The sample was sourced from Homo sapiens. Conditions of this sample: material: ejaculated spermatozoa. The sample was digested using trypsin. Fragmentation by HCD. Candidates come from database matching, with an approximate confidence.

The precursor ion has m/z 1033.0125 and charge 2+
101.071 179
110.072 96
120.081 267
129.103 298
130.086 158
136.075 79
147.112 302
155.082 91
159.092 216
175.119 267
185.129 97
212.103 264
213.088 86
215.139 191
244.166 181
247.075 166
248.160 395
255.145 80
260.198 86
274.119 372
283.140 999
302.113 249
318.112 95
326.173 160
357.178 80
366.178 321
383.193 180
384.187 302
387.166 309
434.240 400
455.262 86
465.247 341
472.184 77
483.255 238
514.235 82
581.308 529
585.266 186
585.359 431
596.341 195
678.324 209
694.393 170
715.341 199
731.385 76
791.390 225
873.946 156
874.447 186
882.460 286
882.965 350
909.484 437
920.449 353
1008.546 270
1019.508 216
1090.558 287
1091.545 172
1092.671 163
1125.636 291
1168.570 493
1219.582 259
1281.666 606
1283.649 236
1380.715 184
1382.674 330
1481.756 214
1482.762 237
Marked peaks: 101.071 -> imm. Q, 120.081 -> imm. F, 129.103 -> y1-18, 130.086 -> y1-17, 147.112 -> y1, 159.092 -> imm. W, 248.160 -> y2, 274.119 -> a2, 283.140 -> int. PGQ, 302.113 -> b2, 384.187 -> int. PGQT, 434.240 -> y3, 483.255 -> int. PGQTV, 581.308 -> y4, 596.341 -> int. PGQTVL, 694.393 -> y5, 873.946 -> y15-17^2, 874.447 -> y15-17^2 13C, 882.460 -> y15^2, 882.965 -> y15^2 13C, 909.484 -> y7, 1008.546 -> y8, 1168.570 -> y9, 1281.666 -> y10
Best match: DWPGQTVLC(cam)VSQIFWTK (prob. 0.99)
Chemical formula: C96H141N23O26S | Mass error: -1.7 ppm | Share of listed intensity explained: 51% | Protein: Dynein axonemal heavy chain 7 (DNAH7, Q8WXX0) | Residues whose order the peaks leave open: D1-W2, P3-V7, S11-Q12